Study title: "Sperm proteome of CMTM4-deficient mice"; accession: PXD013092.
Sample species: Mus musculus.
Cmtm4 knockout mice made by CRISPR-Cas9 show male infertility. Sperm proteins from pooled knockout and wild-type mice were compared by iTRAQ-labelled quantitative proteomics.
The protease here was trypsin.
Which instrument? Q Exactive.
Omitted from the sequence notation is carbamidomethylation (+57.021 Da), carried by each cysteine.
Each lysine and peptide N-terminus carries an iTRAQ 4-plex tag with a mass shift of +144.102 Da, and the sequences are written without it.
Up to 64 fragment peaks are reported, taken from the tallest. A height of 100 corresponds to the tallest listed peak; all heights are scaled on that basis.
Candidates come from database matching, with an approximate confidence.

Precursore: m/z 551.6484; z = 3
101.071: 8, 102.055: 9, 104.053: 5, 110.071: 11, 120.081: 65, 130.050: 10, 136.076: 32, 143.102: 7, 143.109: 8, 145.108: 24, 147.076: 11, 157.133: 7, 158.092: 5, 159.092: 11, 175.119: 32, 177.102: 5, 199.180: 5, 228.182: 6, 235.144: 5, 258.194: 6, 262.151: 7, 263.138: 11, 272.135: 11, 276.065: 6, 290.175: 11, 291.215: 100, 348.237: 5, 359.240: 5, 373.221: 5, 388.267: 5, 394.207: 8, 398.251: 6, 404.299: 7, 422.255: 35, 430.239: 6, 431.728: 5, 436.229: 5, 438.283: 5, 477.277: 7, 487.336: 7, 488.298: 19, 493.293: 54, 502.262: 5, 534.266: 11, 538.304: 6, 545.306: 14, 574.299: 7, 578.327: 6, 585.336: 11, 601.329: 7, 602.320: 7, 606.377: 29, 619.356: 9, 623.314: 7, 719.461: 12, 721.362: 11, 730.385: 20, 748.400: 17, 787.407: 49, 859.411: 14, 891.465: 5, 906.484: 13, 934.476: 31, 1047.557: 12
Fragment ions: 291.215: y1; 422.255: y2; 493.293: y3; 606.377: y4; 719.461: y5; 258.194: b1; 545.306: b4; 730.385: b6; 787.407: b7; 934.476: b8; 1047.557: b9; 398.251: b3-H2O; 388.267: a3; 906.484: a8; 101.071: Q immonium; 102.055: E immonium; 104.053: M immonium; 120.081: F immonium; 145.108: whole tag
Assignment: IGTEGQGFLIAMK (0.99)
Molecular formula: C69[13C]6H125N17[15N]2O20S
Monoisotopic mass: 1651.9211 Da
Precursor mass error: +1.4 ppm
Matched intensity: 55%
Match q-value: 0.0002
Protein's organism: Mus musculus
Neutral mass: 1651.923 Da